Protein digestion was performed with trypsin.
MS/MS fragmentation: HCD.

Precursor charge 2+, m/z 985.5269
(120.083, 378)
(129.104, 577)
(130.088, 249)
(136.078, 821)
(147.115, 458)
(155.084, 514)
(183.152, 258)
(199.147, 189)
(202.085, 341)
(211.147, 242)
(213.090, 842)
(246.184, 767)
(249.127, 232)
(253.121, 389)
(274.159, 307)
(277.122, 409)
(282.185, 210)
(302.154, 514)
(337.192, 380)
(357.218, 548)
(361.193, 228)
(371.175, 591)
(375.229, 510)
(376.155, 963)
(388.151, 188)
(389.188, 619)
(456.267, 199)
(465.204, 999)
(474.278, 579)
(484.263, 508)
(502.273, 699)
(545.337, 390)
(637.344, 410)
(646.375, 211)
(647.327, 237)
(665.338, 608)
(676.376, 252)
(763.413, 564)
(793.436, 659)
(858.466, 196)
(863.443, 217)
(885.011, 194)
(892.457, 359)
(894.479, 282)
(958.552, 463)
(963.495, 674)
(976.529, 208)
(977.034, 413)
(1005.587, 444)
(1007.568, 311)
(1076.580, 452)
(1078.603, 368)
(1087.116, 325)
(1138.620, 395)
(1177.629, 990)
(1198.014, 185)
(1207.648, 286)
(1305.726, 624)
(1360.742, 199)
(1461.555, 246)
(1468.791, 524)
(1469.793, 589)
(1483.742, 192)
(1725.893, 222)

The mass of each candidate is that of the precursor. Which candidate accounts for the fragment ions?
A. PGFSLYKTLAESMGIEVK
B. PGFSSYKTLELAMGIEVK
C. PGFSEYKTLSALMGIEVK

PGFSLYKTLAESMGIEVK, labeled A. Matched b and y ions by option: 22 for A, 8 for B and 8 for C.

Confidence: very high, 99%
Peaks accounted for: y1 = 147.115, y2 = 246.184, y3 = 375.229, y5 = 545.337, y6 = 676.376, y7 = 763.413, y8 = 892.457, y9 = 963.495, y10 = 1076.580, y11 = 1177.629, y12 = 1305.726, y13 = 1468.791, b2 = 155.084, b3 = 302.154, b4 = 389.188, b5 = 502.273, b6 = 665.338, b7 = 793.436, b8 = 894.479, b9 = 1007.568, b10 = 1078.603, b11 = 1207.648, y1-H2O = 129.104, y1-NH3 = 130.088, y3-H2O = 357.218, b4-H2O = 371.175, b5-H2O = 484.263, b6-H2O = 647.327, a3 = 274.159, a4 = 361.193, a5 = 474.278, a6 = 637.344, prec-H2O 2+ = 976.529, Imm-F = 120.083, Imm-Y = 136.078, prec-H2O 2+ iso1 = 977.034, y13 iso1 = 1469.793